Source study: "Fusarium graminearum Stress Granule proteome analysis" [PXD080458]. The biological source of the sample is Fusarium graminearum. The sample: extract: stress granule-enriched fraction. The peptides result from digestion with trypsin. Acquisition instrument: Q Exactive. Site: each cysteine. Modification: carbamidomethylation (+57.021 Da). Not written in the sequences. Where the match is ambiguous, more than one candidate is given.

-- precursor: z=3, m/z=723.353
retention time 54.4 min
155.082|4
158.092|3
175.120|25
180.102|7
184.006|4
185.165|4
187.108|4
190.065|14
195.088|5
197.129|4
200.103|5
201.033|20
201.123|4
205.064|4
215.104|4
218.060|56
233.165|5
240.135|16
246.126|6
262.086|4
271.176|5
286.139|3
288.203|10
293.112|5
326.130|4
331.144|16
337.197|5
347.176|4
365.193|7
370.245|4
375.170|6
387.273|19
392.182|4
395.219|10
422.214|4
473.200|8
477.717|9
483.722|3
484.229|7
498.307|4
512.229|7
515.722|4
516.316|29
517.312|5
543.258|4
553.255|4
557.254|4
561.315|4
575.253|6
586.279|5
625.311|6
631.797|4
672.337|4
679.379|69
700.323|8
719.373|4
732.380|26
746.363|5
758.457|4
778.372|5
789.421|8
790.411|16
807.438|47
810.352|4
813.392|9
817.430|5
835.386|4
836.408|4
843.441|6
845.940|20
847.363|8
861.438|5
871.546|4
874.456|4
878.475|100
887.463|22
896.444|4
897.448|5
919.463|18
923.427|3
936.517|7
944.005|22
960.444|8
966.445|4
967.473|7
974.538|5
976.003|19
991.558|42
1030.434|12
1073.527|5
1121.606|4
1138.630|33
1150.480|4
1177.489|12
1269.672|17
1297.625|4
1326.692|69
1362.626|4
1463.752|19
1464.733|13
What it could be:
1. GCLM(ox)GGIHGMFLAQYEVLR, secure, 99%
PTMs: oxidation on M4
Explained intensity: 74%
Bond coverage: 16 of 18
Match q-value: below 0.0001
Species: Gibberella zeae
Precursor neutral mass: 2167.037 Da
Order not fixed by the main ion series: G1-C2, G6-I7
Fragment assignments: y1-17 at 158.092, y1 at 175.120, a2 at 190.065, int. HG at 195.088, int. AQ at 200.103, int. M(ox)G at 205.064, b2 at 218.060, int. M(ox)GG at 262.086, y2-17 at 271.176, y2 at 288.203, int. YE at 293.112, int. HGM at 326.130, b3 at 331.144, int. GGIH at 365.193, y3-17 at 370.245, int. LM(ox)GG at 375.170, y3 at 387.273, int. YEV at 392.182, y6-18^2 at 395.219, int. HGMF at 473.200, y4-18 at 498.307, b10^2 at 515.722, y4 at 516.316, y5 at 679.379, y12^2 at 732.380, b8-64 at 778.372, y6-18 at 789.421, y6-17 at 790.411, y6 at 807.438, y14^2 at 817.430, b9-64 at 835.386, y15^2 at 845.940, y7 at 878.475, y16-64^2 at 887.463, y16^2 at 919.463, y17-64^2 at 944.005, y8-17 at 974.538, y17^2 at 976.003, y8 at 991.558, b10 at 1030.434, y9-17 at 1121.606, y9 at 1138.630, b11 at 1177.489, y10 at 1269.672, b13-64 at 1297.625, y11 at 1326.692, y12 at 1463.752